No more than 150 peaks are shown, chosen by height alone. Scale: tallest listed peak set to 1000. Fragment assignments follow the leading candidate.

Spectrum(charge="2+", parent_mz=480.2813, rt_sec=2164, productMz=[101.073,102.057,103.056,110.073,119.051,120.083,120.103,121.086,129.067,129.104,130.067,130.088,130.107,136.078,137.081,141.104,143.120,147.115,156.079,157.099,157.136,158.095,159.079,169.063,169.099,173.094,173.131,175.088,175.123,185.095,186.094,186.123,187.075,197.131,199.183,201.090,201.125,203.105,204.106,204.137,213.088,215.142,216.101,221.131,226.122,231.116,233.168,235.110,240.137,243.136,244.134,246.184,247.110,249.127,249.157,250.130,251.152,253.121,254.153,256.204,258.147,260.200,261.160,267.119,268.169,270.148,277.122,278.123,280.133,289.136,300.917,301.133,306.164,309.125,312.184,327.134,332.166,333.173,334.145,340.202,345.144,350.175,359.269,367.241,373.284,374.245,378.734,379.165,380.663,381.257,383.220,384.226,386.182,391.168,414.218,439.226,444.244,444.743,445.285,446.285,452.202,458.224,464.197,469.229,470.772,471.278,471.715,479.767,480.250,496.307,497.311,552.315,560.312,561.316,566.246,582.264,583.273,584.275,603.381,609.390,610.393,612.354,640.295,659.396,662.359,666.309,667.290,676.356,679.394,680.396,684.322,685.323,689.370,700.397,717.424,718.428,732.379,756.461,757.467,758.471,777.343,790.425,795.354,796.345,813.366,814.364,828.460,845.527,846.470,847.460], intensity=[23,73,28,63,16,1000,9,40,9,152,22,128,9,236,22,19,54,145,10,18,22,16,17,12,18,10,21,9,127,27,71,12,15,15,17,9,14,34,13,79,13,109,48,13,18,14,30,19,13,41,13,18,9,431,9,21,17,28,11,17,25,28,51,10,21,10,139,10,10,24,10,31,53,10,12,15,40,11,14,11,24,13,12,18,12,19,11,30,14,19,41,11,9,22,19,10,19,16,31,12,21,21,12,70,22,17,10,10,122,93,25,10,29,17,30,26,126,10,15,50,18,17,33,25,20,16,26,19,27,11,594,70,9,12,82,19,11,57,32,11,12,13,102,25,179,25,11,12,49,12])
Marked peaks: 147.115 (y1 +K), 260.200 (y2 +I), 373.284 (y3 +I), 603.381 (y5 +TE), 717.424 (y6 +N), 846.470 (y7 +E), 243.136 (b2 +LE), 458.224 (b4 +NT), 129.104 (y1-H2O), 130.088 (y1-NH3), 700.397 (y6-NH3), 828.460 (y7-H2O), 215.142 (a2), 102.057 (Imm-E), 130.107 (y1-H2O isotope), 718.428 (y6 isotope)
Candidates, best first:
1. LENTEIIK | strong
Modified residues: none
Monoisotopic mass: 958.5335 Da
Precursor error: +15.1 ppm
Share of listed intensity explained: 14%
Backbone bonds with an ion: 7 of 7
Source protein: Daptomycin-sensing surface protein LiaX (liaX, A0AAW9JQL8)
Protein positions: 483-490
Species: Carnobacterium maltaromaticum
Neutral mass: 958.548 Da
Order taken from the database: none

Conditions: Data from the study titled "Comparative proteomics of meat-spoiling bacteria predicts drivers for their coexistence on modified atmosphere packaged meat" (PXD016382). Sample conditions: material: bacterial cells; medium: meat simulation medium; time: exponential growth phase. The digest was prepared with trypsin. Instrument and fragmentation method: Q Exactive HF-X, HCD.